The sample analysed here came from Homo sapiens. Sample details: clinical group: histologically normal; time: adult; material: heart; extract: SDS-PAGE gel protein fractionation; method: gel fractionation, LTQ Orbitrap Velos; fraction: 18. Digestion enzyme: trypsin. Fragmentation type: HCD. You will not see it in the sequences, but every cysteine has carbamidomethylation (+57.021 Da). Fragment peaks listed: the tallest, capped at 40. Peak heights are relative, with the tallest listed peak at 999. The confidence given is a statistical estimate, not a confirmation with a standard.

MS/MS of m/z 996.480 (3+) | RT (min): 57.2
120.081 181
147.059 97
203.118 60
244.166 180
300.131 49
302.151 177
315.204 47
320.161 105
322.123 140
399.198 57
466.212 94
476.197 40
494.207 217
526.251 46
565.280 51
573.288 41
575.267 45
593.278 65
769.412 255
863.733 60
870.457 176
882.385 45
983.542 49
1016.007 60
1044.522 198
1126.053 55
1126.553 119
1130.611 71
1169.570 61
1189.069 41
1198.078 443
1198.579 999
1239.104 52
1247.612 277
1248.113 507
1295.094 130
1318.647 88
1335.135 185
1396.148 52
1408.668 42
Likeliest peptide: (carb)-ATFMVGSYGPRPEEYEFLTPVEEAPK
Confidence: 99%
Formula: C136H199N31O43S
Theoretical neutral mass: 2986.4059 Da
Intensity explained: 78%
Organism: Homo sapiens
Neutral mass: 2986.418 Da
Stretches of unproven order: A1-M4, P10-E16, P20-V21, P25-K26
Peak labels: 244.166 is y2, 315.204 is y3, 573.288 is y5, 769.412 is y7, 870.457 is y8, 983.542 is y9, 1130.611 is y10, 1016.007 is y17^2, 1044.522 is y18^2, 1126.053 is y19^2, 1169.570 is y20^2, 1198.078 is y21^2, 1247.612 is y22^2, 494.207 is b4, 593.278 is b5, 1189.069 is y21-H2O^2, 1239.104 is y22-NH3^2, 476.197 is b4-H2O, 575.267 is b5-H2O, 882.385 is b8-H2O, 466.212 is a4, 565.280 is a5, 526.251 is internal PVEEA, 120.081 is immonium F, 1126.553 is y19^2 13C, 1198.579 is y21^2 13C, 1248.113 is y22^2 13C